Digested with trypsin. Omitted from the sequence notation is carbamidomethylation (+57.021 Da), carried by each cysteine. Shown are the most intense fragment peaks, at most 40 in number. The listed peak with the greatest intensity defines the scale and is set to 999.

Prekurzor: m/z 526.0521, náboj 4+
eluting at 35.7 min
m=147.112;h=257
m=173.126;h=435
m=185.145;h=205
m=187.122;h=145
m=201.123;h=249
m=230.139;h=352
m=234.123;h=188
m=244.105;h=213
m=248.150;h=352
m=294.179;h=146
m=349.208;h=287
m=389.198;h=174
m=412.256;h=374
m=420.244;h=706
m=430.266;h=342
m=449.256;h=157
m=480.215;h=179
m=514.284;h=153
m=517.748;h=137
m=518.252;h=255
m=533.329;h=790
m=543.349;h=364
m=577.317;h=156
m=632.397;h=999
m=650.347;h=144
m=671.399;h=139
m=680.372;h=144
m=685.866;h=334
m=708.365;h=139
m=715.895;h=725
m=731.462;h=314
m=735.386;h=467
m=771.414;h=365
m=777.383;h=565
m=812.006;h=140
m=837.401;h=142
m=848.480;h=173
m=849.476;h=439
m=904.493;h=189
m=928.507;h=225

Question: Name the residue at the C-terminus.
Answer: K (lysine).

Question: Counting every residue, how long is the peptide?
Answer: Length: 20 residues.

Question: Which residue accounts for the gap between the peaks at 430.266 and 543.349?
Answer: They sit 113.083 apart, and that matches leucine or isoleucine (L/I) (residue mass 113.084).

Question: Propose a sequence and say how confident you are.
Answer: KTVTIQAADKDQAVVLATTK (firm)

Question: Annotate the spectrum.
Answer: y1 = 147.112, internal TV = 201.123, y3 = 349.208, b4-H2O = 412.256, y4 = 420.244, b4 = 430.266, y5 = 533.329, b5 = 543.349, b11-H2O^2 = 577.317, y6 = 632.397, b12^2 = 650.347, y13^2 = 680.372, b13^2 = 685.866, y14^2 = 715.895, y7 = 731.462, y15-NH3^2 = 771.414, b9 = 928.507